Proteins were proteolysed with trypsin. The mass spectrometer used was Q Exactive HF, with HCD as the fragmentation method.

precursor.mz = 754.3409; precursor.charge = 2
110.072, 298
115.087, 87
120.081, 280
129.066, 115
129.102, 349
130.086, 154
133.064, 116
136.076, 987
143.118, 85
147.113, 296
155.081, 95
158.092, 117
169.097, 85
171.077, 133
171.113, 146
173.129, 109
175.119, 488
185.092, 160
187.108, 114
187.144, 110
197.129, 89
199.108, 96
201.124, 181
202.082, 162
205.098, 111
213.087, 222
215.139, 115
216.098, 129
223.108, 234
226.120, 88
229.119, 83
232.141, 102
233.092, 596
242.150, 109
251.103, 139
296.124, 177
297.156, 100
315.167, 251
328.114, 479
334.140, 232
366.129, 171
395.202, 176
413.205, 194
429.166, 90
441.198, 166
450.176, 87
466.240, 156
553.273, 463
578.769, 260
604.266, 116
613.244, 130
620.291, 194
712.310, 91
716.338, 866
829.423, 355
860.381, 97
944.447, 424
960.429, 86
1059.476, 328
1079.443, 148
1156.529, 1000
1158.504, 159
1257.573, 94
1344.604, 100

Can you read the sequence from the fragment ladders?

The precursor sits at m/z 754.3409 with charge 2+, so the neutral mass is 1506.667 Da.

y ions, from the C-terminus, starting at water plus a proton (19.018):
y1 175.119: +156.101 = R
y2 232.141: +57.022 = G
y3 395.202: +163.061 = Y
y4 466.240: +71.038 = A
y5 553.273: +87.033 = S
y6 716.338: +163.065 = Y
y7 829.423: +113.085 = L/I
y8 944.447: +115.024 = D
y9 1059.476: +115.029 = D
y10 1156.529: +97.053 = P
y11 1257.573: +101.044 = T
y12 1344.604: +87.031 = S
Spacing between the final y ion and MH+: 163.07 = Y

YSTPDDIYSAYGR, calculated mass 1506.663 Da, is the peptide that was matched. The masses do not tell L from I, so that choice is not read from the ladders.

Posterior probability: 0.99
Fragment matches:
- y_10, 1156.529
- imm(Y), 136.076
- y_6, 716.338
- b_2-H2O, 233.092
- y_1, 175.119
- internal PDD, 328.114
- y_5, 553.273
- y_8, 944.447
- y_7, 829.423
- y_9, 1059.476
- y_10++, 578.769
- a_2, 223.108
- b_3-H2O, 334.140
- internal PD, 213.087
- y_11-H2O++, 620.291
- internal DI-CO, 201.124
- y_3, 395.202
- internal PDDI, 441.198
- internal PD-CO, 185.092
- y_4, 466.240
- internal TP-CO, 171.113
- b_2, 251.103
- y_1-NH3, 158.092
- internal PDDIY, 604.266
- y_2, 232.141
- y_12, 1344.604
- internal TP, 199.108
- y_11, 1257.573
- internal DI, 229.119